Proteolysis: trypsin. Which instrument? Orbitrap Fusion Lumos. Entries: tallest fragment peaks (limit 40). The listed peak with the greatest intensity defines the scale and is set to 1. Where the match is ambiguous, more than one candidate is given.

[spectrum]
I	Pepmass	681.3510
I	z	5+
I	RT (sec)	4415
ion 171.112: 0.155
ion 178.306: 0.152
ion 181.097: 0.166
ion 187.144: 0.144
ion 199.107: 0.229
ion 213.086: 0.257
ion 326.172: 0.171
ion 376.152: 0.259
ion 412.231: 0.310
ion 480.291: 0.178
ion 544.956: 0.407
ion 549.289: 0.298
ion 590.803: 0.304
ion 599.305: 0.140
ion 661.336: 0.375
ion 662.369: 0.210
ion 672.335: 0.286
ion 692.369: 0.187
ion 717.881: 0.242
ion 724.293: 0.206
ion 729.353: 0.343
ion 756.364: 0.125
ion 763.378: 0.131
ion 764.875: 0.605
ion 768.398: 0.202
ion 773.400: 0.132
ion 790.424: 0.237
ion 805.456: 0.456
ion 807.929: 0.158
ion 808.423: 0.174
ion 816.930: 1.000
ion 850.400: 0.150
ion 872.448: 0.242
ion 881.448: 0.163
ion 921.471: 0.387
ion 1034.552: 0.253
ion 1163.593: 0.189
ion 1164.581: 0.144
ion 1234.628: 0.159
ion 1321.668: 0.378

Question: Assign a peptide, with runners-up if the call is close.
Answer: KHTLPDLPYDYDALQPTISAEIMQLHHQK (firm)

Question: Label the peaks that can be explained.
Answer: 412.231 is y3 +HQK, 549.289 is y4 +H, 662.369 is y5 +L, 790.424 is y6 +Q, 921.471 is y7 +M, 1034.552 is y8 +I, 1163.593 is y9 +E, 1234.628 is y10 +A, 1321.668 is y11 +S, 661.336 is y11++, 717.881 is y12++ +I, 768.398 is y13++ +T, 816.930 is y14++ +P, 544.956 is y14+++, 480.291 is b4, 692.369 is b6 +PD, 805.456 is b7 +L, 590.803 is b10++ +PYD, 672.335 is b11++ +Y, 773.400 is y6-NH3, 807.929 is y14-H2O++, 808.423 is y14-NH3++, 872.448 is y15-NH3++, 756.364 is b13-H2O++, 171.112 is internal PT-CO, 181.097 is internal PT-H2O, 199.107 is internal PT, 213.086 is internal PD, 326.172 is internal LPD, 376.152 is internal PYD, 599.305 is internal PTISAE

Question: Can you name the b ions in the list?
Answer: b4, b6, b7, b10 and b11.

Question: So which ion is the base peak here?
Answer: The peak at m/z 816.930 belongs to y14++, i.e. the last 14 residues (PTISAEIMQLHHQK), charge 2+.

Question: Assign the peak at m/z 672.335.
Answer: The annotation at m/z 672.335 is b11++, which stands for the first 11 residues (KHTLPDLPYDY), charge 2+.